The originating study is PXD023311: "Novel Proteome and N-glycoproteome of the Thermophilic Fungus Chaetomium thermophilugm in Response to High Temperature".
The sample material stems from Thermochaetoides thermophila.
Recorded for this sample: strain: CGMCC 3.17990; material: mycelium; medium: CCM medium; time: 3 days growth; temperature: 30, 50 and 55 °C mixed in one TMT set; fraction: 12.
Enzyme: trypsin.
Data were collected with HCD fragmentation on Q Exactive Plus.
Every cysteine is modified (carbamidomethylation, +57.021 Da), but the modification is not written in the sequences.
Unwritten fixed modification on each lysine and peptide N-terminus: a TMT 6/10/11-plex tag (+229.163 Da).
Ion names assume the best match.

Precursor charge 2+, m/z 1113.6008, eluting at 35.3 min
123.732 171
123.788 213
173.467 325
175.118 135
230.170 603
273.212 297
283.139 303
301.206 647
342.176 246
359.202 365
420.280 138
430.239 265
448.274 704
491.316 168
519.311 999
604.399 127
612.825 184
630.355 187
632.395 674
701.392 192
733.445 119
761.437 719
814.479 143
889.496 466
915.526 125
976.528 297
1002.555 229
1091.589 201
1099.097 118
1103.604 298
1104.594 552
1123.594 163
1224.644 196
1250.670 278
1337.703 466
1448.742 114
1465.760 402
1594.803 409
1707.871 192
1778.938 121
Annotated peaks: 175.118 y1; 359.202 y3; 430.239 y4; 630.355 y6; 701.392 y7; 814.479 y8; 915.526 y9; 1002.555 y10; 1103.604 y11; 1250.670 y12; 1337.703 y13; 1465.760 y14; 1594.803 y15; 1707.871 y16; 1778.938 y17; 301.206 b1; 448.274 b2; 519.311 b3; 632.395 b4; 761.437 b5; 889.496 b6; 976.528 b7; 1123.594 b8; 1224.644 b9; 342.176 y3-NH3; 1448.742 y14-NH3; 273.212 a1; 420.280 a2; 491.316 a3; 604.399 a4; 733.445 a5; 1104.594 prec-H2O++; 230.170 cleaved tag
Call: AFALEQSFTSTLASLAPSR (almost certain)
Mods: only the fixed ones; Error: -1.1 ppm; Matched intensity: 88%; Backbone bonds with an ion: 16 of 18; Source protein: MICOS complex subunit (CTHT_0053080, G0SDV0); Protein positions: 129-147; Residues the ladder does not order: S14-L15, P17-S18